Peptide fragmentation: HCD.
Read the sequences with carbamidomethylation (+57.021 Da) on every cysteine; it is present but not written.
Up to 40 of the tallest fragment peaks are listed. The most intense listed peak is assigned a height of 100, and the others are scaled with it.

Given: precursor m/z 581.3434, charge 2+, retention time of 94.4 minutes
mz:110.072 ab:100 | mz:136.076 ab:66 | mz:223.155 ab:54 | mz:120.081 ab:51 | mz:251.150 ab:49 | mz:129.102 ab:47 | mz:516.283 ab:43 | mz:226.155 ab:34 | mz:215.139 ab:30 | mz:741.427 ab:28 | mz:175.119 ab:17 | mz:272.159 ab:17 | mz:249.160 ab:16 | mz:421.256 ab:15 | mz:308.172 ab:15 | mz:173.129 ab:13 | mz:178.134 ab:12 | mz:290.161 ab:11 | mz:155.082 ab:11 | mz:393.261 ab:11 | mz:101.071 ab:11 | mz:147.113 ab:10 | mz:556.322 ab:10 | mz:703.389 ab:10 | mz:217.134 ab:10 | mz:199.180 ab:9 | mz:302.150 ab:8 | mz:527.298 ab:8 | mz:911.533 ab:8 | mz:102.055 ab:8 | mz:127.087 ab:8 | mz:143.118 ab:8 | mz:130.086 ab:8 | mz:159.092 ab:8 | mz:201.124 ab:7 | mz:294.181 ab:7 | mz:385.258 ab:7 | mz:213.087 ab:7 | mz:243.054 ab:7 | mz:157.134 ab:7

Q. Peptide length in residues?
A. Its length is 11 residues.

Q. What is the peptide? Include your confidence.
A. HLGIPKPFGPV [very high]

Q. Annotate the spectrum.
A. 215.139 (y2); 272.159 (y3); 516.283 (y5); 741.427 (y7); 911.533 (y9); 251.150 (b2); 308.172 (b3); 421.256 (b4); 290.161 (b3-H2O); 223.155 (a2); 393.261 (a4); 127.087 (GP-CO internal); 155.082 (GP internal); 226.155 (PK internal); 302.150 (PFG internal); 527.298 (PKPFG internal); 110.072 (H immonium); 120.081 (F immonium)